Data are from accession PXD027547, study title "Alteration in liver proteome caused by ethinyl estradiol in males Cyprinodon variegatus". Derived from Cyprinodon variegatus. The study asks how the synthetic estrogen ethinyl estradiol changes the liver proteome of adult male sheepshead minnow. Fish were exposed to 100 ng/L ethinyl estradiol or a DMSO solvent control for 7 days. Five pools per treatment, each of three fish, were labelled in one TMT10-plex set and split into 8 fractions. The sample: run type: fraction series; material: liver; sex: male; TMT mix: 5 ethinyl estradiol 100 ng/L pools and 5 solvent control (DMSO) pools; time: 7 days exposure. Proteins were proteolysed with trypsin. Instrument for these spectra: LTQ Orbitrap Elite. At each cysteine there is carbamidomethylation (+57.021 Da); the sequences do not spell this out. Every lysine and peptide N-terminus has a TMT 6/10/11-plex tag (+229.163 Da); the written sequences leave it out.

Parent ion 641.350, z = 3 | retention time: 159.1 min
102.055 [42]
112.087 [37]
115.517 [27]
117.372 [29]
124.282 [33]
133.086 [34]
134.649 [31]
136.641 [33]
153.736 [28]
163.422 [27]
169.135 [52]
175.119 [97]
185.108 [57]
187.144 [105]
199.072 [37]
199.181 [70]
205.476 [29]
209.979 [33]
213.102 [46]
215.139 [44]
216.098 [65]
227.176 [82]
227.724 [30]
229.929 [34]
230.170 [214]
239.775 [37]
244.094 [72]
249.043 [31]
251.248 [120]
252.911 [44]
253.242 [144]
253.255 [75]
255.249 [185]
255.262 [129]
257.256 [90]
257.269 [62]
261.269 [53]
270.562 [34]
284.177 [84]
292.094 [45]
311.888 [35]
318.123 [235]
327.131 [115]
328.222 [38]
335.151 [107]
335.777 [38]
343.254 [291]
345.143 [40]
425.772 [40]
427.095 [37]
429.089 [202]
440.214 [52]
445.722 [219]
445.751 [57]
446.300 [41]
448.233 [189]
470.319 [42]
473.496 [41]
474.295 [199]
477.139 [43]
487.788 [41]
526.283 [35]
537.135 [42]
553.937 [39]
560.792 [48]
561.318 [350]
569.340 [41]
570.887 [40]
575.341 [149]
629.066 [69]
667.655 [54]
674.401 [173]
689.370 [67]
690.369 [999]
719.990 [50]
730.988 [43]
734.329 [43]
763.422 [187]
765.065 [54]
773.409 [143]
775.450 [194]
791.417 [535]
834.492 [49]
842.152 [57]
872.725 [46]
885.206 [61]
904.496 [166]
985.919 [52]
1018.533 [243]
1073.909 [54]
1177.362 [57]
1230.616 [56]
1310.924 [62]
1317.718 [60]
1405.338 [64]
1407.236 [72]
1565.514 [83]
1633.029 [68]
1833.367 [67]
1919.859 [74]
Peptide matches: {"LMTDTINETILLCR": "high"}
Mods: only the fixed ones
Calculated mass: 1921.0216 Da
Matched intensity: 54%
Bond coverage: 12 of 13
Observed mass: 1921.028 Da
Residues the ladder does not order: N7-E8
Matched peaks:
| m/z | ion |
|---|---|
| 175.119 | y1 |
| 335.151 | y2 |
| 448.233 | y3 |
| 561.318 | y4 |
| 674.401 | y5 |
| 775.450 | y6 |
| 343.254 | b1 |
| 474.295 | b2 |
| 575.341 | b3 |
| 690.369 | b4 |
| 791.417 | b5 |
| 904.496 | b6 |
| 318.123 | y2-NH3 |
| 773.409 | b5-H2O |
| 1230.616 | b9-H2O |
| 446.300 | a2 |
| 763.422 | a5 |
| 187.144 | TI-CO internal |
| 199.181 | IL-CO internal |
| 215.139 | TI internal |
| 216.098 | NE-CO internal |
| 227.176 | IL internal |
| 244.094 | NE internal |
| 327.131 | NET-H2O internal |
| 328.222 | TIL internal |
| 345.143 | NET internal |
| 102.055 | Imm-E |
| 112.087 | Imm-R-NH3 |
| 230.170 | whole tag |